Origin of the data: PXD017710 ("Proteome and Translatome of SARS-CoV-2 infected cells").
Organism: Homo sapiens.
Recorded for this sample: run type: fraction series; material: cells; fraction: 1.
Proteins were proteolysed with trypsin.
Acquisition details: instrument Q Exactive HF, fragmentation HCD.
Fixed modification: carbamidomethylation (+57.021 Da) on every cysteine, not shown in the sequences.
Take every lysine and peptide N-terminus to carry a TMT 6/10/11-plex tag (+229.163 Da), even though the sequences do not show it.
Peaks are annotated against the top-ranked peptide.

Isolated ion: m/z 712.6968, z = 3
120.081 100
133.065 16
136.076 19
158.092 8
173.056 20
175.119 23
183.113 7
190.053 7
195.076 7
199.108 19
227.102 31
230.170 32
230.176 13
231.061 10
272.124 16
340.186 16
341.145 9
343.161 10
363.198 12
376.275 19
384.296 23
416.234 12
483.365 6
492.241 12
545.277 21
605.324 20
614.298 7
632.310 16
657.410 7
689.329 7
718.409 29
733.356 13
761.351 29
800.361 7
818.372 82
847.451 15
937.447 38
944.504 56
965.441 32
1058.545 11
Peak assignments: 175.119 [y1 +R], 363.198 [y3 +TS], 492.241 [y4 +E], 605.324 [y5 +L], 718.409 [y6 +L], 847.451 [y7 +E], 944.504 [y8 +P], 1058.545 [y9 +N], 416.234 [b2 +GE], 545.277 [b3 +E], 632.310 [b4 +S], 761.351 [b5 +E], 818.372 [b6 +G], 965.441 [b7 +F], 158.092 [y1-NH3], 614.298 [b4-H2O], 800.361 [b6-H2O], 733.356 [a5], 937.447 [a7], 199.108 [PE-CO internal], 227.102 [PE internal], 340.186 [PEL internal], 341.145 [NPE internal], 120.081 [imm(F)], 230.170 [cleaved tag]
What it could be:
1. GEESEGFLNPELLETSR (near certain)
Chemical formula: C89[13C]4H147N22[15N]O34
Calculated mass: 2135.0585 Da
Error: +4.7 ppm
Bond coverage: 14 of 16
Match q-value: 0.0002
From protein: E3 ubiquitin-protein ligase RBBP6 (RBBP6, Q7Z6E9)
Protein positions: 942-958
Measured neutral mass: 2135.069 Da